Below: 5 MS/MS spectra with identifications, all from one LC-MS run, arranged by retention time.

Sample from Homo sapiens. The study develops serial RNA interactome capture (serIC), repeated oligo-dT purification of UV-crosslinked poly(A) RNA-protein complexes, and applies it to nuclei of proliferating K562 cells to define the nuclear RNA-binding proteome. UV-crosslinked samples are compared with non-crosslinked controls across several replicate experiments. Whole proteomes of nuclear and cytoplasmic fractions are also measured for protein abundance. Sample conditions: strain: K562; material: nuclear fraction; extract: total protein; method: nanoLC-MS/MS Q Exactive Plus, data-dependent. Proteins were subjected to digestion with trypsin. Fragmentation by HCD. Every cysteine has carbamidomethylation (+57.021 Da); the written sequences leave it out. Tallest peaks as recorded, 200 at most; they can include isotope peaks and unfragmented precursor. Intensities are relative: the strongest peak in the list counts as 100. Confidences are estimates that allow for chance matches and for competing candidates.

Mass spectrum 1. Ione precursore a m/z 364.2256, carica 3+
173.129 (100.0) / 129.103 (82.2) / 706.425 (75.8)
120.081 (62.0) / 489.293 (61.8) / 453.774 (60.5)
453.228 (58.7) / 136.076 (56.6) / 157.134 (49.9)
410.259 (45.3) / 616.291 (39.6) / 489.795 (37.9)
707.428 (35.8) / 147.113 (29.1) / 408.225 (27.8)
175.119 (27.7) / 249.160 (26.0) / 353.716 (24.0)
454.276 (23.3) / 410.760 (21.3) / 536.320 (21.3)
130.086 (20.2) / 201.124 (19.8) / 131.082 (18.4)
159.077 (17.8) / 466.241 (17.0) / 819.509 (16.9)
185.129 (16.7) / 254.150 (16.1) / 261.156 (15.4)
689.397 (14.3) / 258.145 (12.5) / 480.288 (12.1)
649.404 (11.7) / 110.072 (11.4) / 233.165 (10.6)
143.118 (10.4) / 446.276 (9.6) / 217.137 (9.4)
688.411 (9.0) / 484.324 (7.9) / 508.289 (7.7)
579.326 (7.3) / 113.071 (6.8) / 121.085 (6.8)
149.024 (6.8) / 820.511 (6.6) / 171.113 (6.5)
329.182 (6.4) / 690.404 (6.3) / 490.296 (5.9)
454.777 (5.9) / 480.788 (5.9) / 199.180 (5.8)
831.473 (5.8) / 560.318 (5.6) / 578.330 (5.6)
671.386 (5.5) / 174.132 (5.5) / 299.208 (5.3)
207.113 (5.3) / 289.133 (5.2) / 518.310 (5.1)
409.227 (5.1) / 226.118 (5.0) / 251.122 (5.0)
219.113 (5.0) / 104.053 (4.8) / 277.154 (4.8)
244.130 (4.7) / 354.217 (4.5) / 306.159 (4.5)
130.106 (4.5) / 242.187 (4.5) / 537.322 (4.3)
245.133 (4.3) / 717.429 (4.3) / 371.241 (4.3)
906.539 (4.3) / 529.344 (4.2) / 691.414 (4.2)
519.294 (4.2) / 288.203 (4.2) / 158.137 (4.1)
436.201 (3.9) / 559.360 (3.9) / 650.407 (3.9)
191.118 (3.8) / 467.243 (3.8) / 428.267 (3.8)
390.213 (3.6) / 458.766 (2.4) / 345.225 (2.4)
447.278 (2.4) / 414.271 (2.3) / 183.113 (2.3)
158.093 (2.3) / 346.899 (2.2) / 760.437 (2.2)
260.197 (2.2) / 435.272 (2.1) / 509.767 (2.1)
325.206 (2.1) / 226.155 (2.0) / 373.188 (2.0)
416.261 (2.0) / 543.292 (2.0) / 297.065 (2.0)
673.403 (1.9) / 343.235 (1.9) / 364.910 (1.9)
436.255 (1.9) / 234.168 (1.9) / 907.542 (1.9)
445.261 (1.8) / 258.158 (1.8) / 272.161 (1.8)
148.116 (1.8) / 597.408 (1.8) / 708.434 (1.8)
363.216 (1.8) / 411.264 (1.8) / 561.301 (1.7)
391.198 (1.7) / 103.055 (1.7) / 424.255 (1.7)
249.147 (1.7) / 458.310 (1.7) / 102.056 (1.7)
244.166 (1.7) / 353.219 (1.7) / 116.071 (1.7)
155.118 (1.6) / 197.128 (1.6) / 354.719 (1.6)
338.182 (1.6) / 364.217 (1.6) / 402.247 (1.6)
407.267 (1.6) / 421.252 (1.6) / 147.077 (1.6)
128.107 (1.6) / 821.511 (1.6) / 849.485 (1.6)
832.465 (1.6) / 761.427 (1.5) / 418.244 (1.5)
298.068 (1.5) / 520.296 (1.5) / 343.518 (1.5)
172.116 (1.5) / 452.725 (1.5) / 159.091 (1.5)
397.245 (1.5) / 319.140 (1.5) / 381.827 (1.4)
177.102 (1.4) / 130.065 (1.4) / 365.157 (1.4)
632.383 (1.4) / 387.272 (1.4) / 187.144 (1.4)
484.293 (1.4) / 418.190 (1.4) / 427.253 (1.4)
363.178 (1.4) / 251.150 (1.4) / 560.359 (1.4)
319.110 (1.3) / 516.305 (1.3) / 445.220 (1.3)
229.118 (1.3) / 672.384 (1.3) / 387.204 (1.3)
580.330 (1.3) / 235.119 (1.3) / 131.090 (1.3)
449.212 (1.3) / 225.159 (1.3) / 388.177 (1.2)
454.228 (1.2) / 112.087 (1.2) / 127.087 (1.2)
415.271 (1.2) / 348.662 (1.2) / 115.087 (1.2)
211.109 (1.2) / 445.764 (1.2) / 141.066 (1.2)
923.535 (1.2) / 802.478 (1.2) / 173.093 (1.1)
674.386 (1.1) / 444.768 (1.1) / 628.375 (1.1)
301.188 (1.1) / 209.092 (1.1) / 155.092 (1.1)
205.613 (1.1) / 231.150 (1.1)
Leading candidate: LASLGLKFNK
Confidence in the match: 99%
Labelled peaks:
mz,ion
120.081,imm(F)
121.085,imm(F) iso1
129.103,y1-H2O
130.086,y1-NH3
130.106,y1-H2O iso1
131.082,y2 2+
131.090,y1-NH3 iso1
141.066,int. AS-H2O
143.118,int. LG-CO
147.113,y1
148.116,y1 iso1
157.134,a2
158.137,a2 iso1
159.077,int. AS
171.113,int. LG
172.116,int. LG iso1
173.129,int. SL-CO
174.132,int. SL-CO iso1
183.113,int. SL-H2O
185.129,b2
201.124,int. SL
242.187,int. LK
244.130,y2-NH3
244.166,a3
254.150,b3-H2O
258.145,int. SLG
261.156,y2
272.161,b3
299.208,int. GLK
325.206,y5 2+
329.182,int. ASLG
353.716,y6 2+
354.217,y6 2+ iso1
354.719,y6 2+ iso2
390.213,y3-H2O
391.198,y3-NH3
408.225,y3
409.227,y3 iso1
410.259,y7 2+
410.760,y7 2+ iso1
411.264,y7 2+ iso2
424.255,b5-H2O
444.768,y8-H2O 2+
445.261,y8-NH3 2+
445.764,y8-NH3 2+ iso1
446.276,int. GLKF
447.278,int. GLKF iso1
453.774,y8 2+
454.276,y8 2+ iso1
454.777,y8 2+ iso2
480.288,y9-H2O 2+
480.788,y9-H2O 2+ iso1
489.293,y9 2+
489.795,y9 2+ iso1
490.296,y9 2+ iso2
518.310,y4-H2O
519.294,y4-NH3
520.296,y4-NH3 iso1
536.320,y4
537.322,y4 iso1
632.383,y5-NH3
649.404,y5
650.407,y5 iso1
689.397,y6-NH3
690.404,y6-NH3 iso1
691.414,y6-NH3 iso2
706.425,y6
707.428,y6 iso1
708.434,y6 iso2
802.478,y7-NH3
819.509,y7
820.511,y7 iso1
821.511,y7 iso2
906.539,y8
907.542,y8 iso1

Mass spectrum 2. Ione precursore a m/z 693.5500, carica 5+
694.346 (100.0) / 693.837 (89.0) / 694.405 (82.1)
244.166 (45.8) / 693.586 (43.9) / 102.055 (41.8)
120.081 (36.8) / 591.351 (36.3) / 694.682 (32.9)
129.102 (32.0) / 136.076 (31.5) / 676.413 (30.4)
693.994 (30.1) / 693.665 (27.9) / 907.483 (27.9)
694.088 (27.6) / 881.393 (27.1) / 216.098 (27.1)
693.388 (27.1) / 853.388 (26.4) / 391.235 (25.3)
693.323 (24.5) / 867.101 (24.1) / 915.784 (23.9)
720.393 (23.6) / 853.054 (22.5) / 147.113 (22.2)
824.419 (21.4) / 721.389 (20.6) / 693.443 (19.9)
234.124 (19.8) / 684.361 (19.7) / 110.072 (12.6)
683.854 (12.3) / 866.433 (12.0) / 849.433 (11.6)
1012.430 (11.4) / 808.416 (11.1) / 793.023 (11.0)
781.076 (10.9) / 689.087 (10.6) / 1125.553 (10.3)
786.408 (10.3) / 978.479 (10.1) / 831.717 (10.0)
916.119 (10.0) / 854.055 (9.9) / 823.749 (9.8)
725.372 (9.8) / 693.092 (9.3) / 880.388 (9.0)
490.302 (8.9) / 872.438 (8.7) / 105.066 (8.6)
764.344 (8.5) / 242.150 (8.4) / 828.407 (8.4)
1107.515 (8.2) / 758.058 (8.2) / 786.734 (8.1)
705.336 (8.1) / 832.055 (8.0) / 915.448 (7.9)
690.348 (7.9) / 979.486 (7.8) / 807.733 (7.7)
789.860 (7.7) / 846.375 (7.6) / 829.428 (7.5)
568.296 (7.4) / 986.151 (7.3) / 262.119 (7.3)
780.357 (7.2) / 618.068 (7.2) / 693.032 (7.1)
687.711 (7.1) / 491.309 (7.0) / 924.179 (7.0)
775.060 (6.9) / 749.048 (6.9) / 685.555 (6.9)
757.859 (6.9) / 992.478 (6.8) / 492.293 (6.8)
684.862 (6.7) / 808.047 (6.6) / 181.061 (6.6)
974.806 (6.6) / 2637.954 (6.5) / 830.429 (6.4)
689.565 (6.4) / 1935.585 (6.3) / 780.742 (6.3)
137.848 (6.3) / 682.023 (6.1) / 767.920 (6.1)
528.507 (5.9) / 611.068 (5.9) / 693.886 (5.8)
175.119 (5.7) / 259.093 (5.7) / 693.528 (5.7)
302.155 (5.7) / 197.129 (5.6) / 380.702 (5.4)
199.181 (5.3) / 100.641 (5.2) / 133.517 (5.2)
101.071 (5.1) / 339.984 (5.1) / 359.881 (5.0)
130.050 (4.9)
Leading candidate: QTEEKEKKEKPKSDKTEEIAEEEETVFPK
Confidence in the match: 90%
Labelled peaks:
mz,ion
101.071,a1
102.055,imm(E)
120.081,imm(F)
129.102,y1-H2O
147.113,y1
244.166,y2
391.235,y3
490.302,y4
591.351,y5
682.023,b17 3+
720.393,y6
786.408,b20 3+
829.428,b21 3+
849.433,y7
872.438,b22 3+
907.483,b15 2+
915.448,b23 3+
915.784,b23 3+ iso1
916.119,b23 3+ iso2
978.479,y8
979.486,y8 iso1
1107.515,y9

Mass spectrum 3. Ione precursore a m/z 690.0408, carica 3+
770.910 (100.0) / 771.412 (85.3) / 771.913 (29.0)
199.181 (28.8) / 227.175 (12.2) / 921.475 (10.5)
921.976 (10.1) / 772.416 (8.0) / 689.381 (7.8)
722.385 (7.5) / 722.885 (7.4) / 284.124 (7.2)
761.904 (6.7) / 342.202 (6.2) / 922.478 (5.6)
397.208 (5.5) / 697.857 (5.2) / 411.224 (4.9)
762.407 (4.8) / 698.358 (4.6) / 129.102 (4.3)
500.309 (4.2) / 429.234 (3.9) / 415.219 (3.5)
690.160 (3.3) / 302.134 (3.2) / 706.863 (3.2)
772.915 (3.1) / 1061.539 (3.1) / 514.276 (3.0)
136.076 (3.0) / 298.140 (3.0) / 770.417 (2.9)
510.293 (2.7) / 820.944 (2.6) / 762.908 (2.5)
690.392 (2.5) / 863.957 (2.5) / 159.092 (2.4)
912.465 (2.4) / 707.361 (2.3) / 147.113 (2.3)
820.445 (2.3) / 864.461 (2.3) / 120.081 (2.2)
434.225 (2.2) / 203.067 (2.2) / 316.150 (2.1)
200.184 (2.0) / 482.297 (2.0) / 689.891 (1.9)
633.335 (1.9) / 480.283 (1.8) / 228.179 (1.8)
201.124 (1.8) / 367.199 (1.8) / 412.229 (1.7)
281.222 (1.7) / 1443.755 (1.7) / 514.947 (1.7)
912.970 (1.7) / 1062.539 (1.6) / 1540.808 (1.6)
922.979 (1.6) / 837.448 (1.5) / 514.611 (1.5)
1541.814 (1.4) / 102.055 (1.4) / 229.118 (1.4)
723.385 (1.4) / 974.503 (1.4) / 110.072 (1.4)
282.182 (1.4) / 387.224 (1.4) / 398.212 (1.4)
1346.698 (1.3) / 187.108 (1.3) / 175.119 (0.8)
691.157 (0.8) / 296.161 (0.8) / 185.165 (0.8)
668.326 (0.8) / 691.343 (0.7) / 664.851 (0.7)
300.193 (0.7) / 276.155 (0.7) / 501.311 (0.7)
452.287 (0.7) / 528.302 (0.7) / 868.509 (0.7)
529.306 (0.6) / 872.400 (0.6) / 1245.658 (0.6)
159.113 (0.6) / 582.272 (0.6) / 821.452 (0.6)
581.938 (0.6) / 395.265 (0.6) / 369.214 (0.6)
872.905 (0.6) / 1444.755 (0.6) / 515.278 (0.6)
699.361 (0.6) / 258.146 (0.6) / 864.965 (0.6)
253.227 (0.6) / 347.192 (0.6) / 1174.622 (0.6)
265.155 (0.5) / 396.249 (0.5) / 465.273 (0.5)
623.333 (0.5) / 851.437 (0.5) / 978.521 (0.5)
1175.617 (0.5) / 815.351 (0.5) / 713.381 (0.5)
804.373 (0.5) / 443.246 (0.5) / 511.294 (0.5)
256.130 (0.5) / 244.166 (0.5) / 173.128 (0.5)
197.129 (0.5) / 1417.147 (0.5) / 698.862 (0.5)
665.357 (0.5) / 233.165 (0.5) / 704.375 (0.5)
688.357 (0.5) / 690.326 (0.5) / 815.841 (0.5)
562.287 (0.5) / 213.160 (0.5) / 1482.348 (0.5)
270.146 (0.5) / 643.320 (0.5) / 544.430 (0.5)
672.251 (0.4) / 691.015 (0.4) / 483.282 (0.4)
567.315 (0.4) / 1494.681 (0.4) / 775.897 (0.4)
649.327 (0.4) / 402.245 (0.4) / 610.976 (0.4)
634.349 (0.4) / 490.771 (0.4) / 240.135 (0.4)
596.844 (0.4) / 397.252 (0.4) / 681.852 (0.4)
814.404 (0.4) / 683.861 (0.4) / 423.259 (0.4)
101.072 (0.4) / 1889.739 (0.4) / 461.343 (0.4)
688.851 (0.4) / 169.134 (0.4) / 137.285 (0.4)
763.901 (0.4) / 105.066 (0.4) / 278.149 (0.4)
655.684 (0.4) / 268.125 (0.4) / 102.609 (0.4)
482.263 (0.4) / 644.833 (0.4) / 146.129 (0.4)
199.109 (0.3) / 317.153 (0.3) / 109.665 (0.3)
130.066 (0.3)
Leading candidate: LLDSVPPTAISHFKQSAEK
Confidence in the match: 99%
Labelled peaks:
mz,ion
101.072,imm(Q)
102.055,imm(E)
110.072,imm(H)
120.081,imm(F)
129.102,y1-H2O
130.066,y2-NH3 2+
147.113,y1
159.113,int. SV-CO
169.134,int. VP-CO
173.128,int. IS-CO
187.108,int. SV
197.129,int. VP
199.109,int. PT
199.181,a2
200.184,a2 iso1
201.124,int. IS
203.067,int. DS
227.175,b2
228.179,b2 iso1
229.118,int. LD
258.146,y2-H2O
270.146,int. PTA
276.155,y2
278.149,int. PPT-H2O
284.124,int. DSV-H2O
296.161,int. PPT
298.140,int. LDS-H2O
302.134,int. DSV
316.150,int. LDS
317.153,int. LDS iso1
342.202,b3
347.192,y3
367.199,int. PPTA
411.224,b4-H2O
412.229,b4-H2O iso1
415.219,int. LDSV
429.234,b4
434.225,y4
480.283,int. PPTAI
500.309,a5
501.311,a5 iso1
510.293,b5-H2O
511.294,b5-H2O iso1
528.302,b5
562.287,y5
567.315,int. PPTAIS
623.333,y11 2+
664.851,y12-H2O 2+
665.357,y12-H2O 2+ iso1
713.381,y13-H2O 2+
722.385,y13 2+
722.885,y13 2+ iso1
723.385,y13 2+ iso2
761.904,y14-H2O 2+
762.407,y14-H2O 2+ iso1
762.908,y14-H2O 2+ iso2
770.910,y14 2+
771.412,y14 2+ iso1
771.913,y14 2+ iso2
772.416,y14 2+ iso3
820.445,y15 2+
820.944,y15 2+ iso1
821.452,y15 2+ iso2
837.448,y7
863.957,y16 2+
864.461,y16 2+ iso1
864.965,y16 2+ iso2
912.465,y17-H2O 2+
912.970,y17-H2O 2+ iso1
921.475,y17 2+
921.976,y17 2+ iso1
922.478,y17 2+ iso2
922.979,y17 2+ iso3
974.503,y8
1061.539,y9
1062.539,y9 iso1
1174.622,y10
1175.617,y10 iso1
1245.658,y11
1346.698,y12
1443.755,y13
1444.755,y13 iso1
1540.808,y14
1541.814,y14 iso1

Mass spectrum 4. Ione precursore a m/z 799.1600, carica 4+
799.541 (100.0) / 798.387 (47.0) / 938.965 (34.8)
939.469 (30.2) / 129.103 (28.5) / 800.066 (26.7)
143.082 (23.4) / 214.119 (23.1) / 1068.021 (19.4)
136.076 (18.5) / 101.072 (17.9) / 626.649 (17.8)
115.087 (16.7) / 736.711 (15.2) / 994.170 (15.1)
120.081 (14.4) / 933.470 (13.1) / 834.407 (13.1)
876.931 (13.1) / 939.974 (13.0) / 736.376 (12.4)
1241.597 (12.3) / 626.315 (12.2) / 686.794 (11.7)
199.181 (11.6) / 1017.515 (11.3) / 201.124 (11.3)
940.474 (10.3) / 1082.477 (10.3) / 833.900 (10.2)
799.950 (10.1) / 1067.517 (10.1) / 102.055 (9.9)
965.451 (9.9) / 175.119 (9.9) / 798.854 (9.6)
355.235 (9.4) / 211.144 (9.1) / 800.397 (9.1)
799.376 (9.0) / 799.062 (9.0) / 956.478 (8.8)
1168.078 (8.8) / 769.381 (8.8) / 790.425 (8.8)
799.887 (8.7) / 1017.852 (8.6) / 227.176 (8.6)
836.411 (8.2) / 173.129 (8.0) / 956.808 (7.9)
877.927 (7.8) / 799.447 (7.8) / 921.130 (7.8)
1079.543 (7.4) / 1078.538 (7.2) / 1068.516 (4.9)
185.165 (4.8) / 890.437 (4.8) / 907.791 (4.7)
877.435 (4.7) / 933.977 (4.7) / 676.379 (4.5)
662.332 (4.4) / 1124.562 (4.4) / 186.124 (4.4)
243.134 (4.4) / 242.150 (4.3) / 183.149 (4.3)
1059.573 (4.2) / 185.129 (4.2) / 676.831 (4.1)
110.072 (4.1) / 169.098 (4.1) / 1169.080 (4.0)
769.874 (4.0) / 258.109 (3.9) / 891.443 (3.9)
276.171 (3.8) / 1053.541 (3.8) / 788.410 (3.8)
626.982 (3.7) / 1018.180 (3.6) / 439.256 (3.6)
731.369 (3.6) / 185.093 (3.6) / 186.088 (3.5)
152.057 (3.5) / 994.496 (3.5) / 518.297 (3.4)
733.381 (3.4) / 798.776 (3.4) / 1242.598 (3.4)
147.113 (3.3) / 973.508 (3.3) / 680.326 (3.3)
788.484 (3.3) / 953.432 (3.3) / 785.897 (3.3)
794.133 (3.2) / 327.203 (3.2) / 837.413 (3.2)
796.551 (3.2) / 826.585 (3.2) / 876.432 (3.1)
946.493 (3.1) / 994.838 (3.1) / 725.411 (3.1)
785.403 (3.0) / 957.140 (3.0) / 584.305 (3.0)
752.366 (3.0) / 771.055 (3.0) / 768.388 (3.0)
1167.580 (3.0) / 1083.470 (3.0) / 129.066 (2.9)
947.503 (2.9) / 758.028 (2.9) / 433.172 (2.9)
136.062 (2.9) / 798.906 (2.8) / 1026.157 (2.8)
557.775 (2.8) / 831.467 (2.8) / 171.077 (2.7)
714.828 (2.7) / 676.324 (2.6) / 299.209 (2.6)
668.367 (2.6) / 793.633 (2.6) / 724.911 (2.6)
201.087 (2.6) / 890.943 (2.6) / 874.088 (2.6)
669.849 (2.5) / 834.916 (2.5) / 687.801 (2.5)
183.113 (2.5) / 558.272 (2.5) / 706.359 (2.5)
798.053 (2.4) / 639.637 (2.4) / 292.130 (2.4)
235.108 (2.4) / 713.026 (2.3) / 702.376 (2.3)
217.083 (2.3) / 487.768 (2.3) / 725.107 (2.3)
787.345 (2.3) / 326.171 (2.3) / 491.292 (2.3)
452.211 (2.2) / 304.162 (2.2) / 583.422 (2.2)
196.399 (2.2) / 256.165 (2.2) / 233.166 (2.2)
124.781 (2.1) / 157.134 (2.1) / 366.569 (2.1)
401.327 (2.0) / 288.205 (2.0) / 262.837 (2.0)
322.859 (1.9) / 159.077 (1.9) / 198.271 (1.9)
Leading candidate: AAALEQFKSLGAEPLEVDLKESGEGQGGYAK via the M+1 peak
Confidence in the match: 90%
Labelled peaks:
mz,ion
101.072,imm(Q)
102.055,imm(E)
115.087,a2
120.081,imm(F)
129.103,y1-H2O
136.076,imm(Y)
143.082,b2
147.113,y1
186.124,a3
201.124,y2-NH3
214.119,b3
242.150,int. LGA
256.165,int. AAL
258.109,int. GAE
292.130,int. GYA
299.209,a4
327.203,b4
439.256,int. PLEV
584.305,b6
626.315,y18 3+
626.649,y18 3+ iso1
626.982,y18 3+ iso2
662.332,y13 2+
731.369,b7
769.381,y15 2+
798.906,prec 4+
833.900,y16 2+
834.407,y16 2+ iso1
890.437,y17 2+
890.943,y17 2+ iso1
891.443,y17 2+ iso2
938.965,y18 2+
939.469,y18 2+ iso1
939.974,y18 2+ iso2
940.474,y18 2+ iso3
946.493,b9
947.503,b9 iso1
953.432,y10
1017.515,y29 3+
1017.852,y29 3+ iso1
1018.180,y29 3+ iso2
1059.573,b10
1067.517,y21 2+
1068.021,y21 2+ iso1
1068.516,y21 2+ iso2
1082.477,y11
1167.580,y23 2+
1168.078,y23 2+ iso1

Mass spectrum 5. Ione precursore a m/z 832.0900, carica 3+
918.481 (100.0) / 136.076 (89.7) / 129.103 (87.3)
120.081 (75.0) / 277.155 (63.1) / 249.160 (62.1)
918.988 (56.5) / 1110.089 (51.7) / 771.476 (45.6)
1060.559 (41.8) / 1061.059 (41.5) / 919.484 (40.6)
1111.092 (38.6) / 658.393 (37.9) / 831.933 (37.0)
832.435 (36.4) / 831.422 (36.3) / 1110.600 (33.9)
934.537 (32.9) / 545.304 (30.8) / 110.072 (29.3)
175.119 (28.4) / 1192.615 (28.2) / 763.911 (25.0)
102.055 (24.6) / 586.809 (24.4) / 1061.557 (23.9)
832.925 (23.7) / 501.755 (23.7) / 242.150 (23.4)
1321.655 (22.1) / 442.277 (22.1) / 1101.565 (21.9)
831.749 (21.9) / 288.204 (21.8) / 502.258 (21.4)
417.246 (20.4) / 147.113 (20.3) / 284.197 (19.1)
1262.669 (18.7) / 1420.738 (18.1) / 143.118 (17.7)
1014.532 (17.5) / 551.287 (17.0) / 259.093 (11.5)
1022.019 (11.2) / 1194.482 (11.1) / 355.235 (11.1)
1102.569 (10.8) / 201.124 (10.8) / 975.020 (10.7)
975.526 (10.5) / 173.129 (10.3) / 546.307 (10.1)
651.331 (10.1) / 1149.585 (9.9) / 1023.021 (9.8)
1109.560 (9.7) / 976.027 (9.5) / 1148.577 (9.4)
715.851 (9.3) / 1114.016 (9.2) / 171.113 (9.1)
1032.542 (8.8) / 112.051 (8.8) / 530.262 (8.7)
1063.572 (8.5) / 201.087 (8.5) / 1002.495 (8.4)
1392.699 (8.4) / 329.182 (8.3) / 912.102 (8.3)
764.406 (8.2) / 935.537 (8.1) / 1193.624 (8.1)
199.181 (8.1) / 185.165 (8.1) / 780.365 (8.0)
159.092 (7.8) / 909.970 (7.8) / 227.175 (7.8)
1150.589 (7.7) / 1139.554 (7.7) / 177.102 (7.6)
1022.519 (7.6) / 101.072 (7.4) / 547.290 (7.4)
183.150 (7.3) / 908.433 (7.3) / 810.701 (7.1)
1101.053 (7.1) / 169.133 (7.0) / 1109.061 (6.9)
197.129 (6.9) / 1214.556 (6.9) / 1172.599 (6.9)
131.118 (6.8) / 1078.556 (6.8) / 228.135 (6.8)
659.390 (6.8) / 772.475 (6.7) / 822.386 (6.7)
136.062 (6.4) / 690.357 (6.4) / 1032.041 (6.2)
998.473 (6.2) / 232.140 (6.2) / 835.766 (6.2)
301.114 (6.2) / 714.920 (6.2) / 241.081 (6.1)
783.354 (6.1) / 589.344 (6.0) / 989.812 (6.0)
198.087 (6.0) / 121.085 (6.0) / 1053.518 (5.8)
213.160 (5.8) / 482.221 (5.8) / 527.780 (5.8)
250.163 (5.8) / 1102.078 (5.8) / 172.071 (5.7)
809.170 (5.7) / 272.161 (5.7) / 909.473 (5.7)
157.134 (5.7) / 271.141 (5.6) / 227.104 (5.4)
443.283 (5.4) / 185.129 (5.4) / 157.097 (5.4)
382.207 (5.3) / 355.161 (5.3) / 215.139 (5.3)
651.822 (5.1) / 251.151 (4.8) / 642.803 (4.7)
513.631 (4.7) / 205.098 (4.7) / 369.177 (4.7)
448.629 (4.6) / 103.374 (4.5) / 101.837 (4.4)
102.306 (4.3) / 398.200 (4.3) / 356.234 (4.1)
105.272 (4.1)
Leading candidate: LYNRTPEQVAEEEYLLQELR via the M+1 peak
Confidence in the match: 90%
Labelled peaks:
mz,ion
101.072,imm(Q)
102.055,imm(E)
136.076,imm(Y)
175.119,y1
249.160,a2
250.163,a2 iso1
277.155,b2
288.204,y2
355.161,int. PEQ
355.235,int. LLQ
417.246,y3
501.755,b8 2+
502.258,b8 2+ iso1
530.262,b4-NH3
545.304,y4
546.307,y4 iso1
547.290,b4
551.287,b9 2+
586.809,b10 2+
642.803,b11-NH3 2+
651.331,b11 2+
658.393,y5
715.851,b12 2+
771.476,y6
772.475,y6 iso1
780.365,b13 2+
934.537,y7
935.537,y7 iso1
1002.495,b8
1063.572,y8
1101.565,b9
1102.569,b9 iso1
1109.061,y18 2+
1109.560,y18 2+ iso1
1172.599,b10
1192.615,y9
1193.624,y9 iso1
1321.655,y10
1392.699,y11